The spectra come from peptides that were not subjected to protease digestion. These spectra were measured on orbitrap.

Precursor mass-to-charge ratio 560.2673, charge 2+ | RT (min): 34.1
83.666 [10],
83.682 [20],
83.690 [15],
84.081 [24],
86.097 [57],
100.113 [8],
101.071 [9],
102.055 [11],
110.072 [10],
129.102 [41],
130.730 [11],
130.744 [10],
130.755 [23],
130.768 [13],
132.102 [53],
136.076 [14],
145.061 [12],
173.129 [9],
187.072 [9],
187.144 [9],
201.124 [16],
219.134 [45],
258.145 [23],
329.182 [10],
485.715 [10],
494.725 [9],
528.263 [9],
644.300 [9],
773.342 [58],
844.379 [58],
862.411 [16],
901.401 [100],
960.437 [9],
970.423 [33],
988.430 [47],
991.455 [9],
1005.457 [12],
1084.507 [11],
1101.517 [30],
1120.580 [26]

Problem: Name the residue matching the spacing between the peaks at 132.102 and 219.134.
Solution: Between the peaks lies a gap of 87.032, matching serine (S), for which the residue mass is 87.032.

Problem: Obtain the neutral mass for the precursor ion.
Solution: 1118.520 Da, calculated as (m/z − 1.00728) × 2.

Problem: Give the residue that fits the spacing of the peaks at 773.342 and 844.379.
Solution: The spacing comes out at 71.037. That corresponds to alanine (A), residue mass 71.037.

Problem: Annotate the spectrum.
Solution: {"132.102": "y1 +L", "219.134": "y2 +S", "187.072": "b2 +GE", "644.300": "b6", "773.342": "b7 +E", "844.379": "b8 +A", "901.401": "b9 +G", "988.430": "b10 +S", "494.725": "b10^2+", "201.124": "y2-H2O", "258.145": "y3-H2O", "329.182": "y4-H2O", "970.423": "b10-H2O", "485.715": "b10-H2O^2+", "960.437": "a10", "145.061": "internal GS", "86.097": "imm. L/I", "102.055": "imm. E"}

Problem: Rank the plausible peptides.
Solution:
* GEERATEAGSL: 0.99

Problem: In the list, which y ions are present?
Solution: y1 and y2.

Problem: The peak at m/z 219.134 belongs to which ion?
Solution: At m/z 219.134: y2, corresponding to the last 2 residues (SL), charge 1+.

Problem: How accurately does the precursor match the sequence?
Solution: The calculated m/z is 560.2675, so the error is -0.3 ppm.